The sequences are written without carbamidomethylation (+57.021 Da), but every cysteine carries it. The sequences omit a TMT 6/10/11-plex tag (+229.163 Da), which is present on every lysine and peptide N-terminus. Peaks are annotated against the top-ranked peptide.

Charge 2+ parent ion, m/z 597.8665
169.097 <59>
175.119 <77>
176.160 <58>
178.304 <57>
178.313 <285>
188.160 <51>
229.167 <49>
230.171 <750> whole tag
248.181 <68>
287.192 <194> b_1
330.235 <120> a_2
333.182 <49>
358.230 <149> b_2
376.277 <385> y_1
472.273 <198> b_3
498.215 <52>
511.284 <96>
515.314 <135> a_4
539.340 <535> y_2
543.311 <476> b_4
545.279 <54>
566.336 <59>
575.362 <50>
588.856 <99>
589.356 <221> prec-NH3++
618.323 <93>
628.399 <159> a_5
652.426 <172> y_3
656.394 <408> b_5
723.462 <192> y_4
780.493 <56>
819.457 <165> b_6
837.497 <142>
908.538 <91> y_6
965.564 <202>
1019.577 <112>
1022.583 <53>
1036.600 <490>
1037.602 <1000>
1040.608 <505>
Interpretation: GANAIYK
ID confidence: 0.99
Calculated monoisotopic mass: 1193.7174 Da | Matched intensity: 53% | Bond coverage: 6 of 6 | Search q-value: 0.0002 | Precursor neutral mass: 1193.718 Da

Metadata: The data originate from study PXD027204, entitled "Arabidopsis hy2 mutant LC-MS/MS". Organism: Arabidopsis thaliana. Digestion was done with trypsin. Peptides were fragmented with HCD and the spectra were recorded on Orbitrap Fusion Lumos.